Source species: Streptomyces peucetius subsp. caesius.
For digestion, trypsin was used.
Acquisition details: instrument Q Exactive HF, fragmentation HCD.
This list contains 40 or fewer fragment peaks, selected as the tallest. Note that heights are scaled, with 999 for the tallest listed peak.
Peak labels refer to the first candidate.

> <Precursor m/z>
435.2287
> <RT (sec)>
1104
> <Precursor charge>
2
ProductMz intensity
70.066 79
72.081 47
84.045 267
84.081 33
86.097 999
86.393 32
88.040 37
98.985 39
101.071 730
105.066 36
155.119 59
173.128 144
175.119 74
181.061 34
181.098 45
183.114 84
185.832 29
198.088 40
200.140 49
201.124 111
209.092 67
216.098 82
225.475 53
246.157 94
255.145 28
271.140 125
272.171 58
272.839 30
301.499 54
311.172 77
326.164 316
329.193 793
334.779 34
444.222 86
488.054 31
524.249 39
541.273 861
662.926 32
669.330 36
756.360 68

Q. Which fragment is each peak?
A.
175.12 → y1 +R
272.17 → y2 +P
329.19 → y3 +G
444.22 → y4 +D
541.27 → y5 +P
271.14 → y5^2
669.33 → y6 +Q
756.36 → y7 +S
201.12 → b2 +LS
255.15 → y2-17
524.25 → y5-17
326.16 → y6-18^2
183.11 → b2-18
311.17 → b3-18
173.13 → a2
198.09 → int(SQ-18)
216.10 → int(SQ)
70.07 → imm(P)
84.05 → imm(Q-17)
86.10 → imm(L/I)
88.04 → imm(D)
101.07 → imm(Q)

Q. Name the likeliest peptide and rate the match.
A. LSQPDGPR, 99%